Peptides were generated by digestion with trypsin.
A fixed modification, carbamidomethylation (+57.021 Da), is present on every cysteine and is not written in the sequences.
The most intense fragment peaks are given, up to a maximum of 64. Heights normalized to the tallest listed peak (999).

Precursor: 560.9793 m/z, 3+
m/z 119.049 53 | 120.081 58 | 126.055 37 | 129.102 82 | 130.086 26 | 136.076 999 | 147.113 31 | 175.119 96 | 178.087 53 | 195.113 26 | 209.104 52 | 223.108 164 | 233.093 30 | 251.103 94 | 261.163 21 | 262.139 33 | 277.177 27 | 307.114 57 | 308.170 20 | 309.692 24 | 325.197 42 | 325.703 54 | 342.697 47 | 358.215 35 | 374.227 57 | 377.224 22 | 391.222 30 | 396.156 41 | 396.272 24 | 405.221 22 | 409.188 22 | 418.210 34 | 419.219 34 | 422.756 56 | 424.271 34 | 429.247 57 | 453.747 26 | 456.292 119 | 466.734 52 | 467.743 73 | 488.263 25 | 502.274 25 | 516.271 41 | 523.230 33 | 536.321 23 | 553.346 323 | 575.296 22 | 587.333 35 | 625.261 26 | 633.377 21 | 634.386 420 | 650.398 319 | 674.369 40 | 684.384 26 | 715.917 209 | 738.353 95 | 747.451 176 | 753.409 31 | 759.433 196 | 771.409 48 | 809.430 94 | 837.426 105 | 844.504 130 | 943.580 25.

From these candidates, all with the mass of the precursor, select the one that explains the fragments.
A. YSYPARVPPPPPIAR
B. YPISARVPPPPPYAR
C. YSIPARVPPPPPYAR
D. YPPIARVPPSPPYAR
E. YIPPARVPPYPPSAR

A
Counting the matched b and y ions gives 20 for A, 2 for B, 4 for C, 2 for D and 2 for E.

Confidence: 99%
Peak identities: 175.119 y1, 456.292 y4, 553.346 y5, 277.177 y5^2, 650.398 y6, 325.703 y6^2, 747.451 y7, 374.227 y7^2, 844.504 y8, 422.756 y8^2, 943.580 y9, 634.386 y12^2, 715.917 y13^2, 759.433 y14^2, 251.103 b2, 738.353 b6, 837.426 b7, 419.219 b7^2, 467.743 b8^2, 516.271 b9^2, 536.321 y5-NH3, 633.377 y6-NH3, 233.093 b2-H2O, 396.156 b3-H2O, 223.108 a2, 809.430 a7, 195.113 int PP, 325.197 int PAR, 488.263 int YPAR, 136.076 immonium Y